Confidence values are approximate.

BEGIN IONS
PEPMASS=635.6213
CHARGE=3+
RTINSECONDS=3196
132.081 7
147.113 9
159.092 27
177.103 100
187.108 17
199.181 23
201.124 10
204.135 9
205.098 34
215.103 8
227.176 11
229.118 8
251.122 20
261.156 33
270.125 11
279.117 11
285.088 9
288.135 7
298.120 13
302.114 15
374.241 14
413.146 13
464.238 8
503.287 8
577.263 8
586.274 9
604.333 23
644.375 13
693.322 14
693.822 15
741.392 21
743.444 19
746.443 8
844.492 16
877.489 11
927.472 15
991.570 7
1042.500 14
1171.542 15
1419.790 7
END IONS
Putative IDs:
1. GFEWDVEDWHTEIGGK - 99%
Precursor mass error: +2.3 ppm; Bond coverage: 12 of 15; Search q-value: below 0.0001; Protein's organism: Gibberella zeae; Measured neutral mass: 1903.842 Da; Stretches of unproven order: G1-F2, E3-W4, D5-V6
Interpreted peaks:
y1: 147.113
W immonium: 159.092
a2: 177.103
y2-NH3: 187.108
int VE-CO: 201.124
y2: 204.135
b2: 205.098
int DV: 215.103
int VE: 229.118
y3: 261.156
int WD: 302.114
y4: 374.241
y8²⁺: 464.238
y5: 503.287
y10-H2O²⁺: 577.263
y10²⁺: 586.274
y6: 604.333
y12²⁺: 693.322
y12²⁺ iso1: 693.822
y7: 741.392
y8: 927.472
y9: 1042.500
y10: 1171.542

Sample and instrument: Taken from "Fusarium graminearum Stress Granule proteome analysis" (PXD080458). Sample organism: Fusarium graminearum. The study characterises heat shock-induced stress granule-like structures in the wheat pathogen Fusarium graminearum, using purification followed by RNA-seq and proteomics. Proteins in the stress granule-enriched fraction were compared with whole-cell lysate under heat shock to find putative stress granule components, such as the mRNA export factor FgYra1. Digestion protease: trypsin. Analysis was carried out on Q Exactive.